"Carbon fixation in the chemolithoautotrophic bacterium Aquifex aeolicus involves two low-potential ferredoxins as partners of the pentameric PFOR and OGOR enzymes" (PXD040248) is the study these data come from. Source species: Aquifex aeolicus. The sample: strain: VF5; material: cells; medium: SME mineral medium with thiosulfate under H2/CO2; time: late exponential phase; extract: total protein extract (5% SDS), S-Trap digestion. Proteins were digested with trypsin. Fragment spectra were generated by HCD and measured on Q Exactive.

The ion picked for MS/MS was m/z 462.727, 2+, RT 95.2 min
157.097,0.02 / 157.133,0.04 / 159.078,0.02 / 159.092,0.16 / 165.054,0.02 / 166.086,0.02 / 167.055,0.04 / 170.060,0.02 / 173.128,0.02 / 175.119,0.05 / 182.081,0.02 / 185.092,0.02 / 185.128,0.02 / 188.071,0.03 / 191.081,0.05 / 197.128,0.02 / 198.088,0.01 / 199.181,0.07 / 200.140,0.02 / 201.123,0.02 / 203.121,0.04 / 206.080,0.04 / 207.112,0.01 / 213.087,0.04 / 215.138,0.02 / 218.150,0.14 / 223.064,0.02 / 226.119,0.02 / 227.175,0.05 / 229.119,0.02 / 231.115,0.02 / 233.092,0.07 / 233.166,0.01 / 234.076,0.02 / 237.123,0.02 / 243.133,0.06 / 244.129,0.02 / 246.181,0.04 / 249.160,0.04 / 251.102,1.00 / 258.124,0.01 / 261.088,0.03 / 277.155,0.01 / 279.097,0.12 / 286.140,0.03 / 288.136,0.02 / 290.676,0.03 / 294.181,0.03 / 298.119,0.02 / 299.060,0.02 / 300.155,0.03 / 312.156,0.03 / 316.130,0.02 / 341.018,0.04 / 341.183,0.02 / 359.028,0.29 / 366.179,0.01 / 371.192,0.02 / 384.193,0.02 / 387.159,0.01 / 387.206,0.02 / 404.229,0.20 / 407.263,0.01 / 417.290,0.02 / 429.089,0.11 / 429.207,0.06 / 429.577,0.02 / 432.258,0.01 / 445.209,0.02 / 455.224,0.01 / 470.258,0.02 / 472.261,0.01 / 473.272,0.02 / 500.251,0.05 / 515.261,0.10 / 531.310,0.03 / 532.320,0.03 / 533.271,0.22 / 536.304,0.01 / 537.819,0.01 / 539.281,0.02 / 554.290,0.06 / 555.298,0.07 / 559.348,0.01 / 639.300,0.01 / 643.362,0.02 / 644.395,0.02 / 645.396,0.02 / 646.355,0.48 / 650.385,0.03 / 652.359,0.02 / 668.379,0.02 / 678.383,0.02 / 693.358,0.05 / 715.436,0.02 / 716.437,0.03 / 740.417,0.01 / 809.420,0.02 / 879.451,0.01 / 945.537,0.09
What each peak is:
  218.150 y2 +AK
  404.229 y3 +W
  533.271 y4 +E
  646.355 y5 +L
  809.420 y6 +Y
  279.097 b2 +DY
  200.140 y2-H2O
  201.123 y2-NH3
  387.206 y3-NH3
  515.261 y4-H2O
  261.088 b2-H2O
  251.102 a2
  215.138 LE-CO internal
  243.133 LE internal
  249.160 YL-CO internal
  258.124 WA internal
  277.155 YL internal
  288.136 EW-CO internal
  298.119 EW-H2O internal
  316.130 EW internal
  500.251 LEWA internal
  159.092 Imm-W
Rank 1: DYLEWAK
ID confidence: secure
Elemental formula: C44H61N9O13; Monoisotopic mass: 923.4389 Da; Intensity explained: 53%; Bonds covered: 5 of 6; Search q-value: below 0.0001; Neutral mass: 923.439 Da
Probably mixed in: GGKPDVLALDAVVK, charge 3, m/z 461.27; its peaks: y2 246.181, b5 455.224, y5 531.310, b6 554.290, y6 644.395, y7 715.436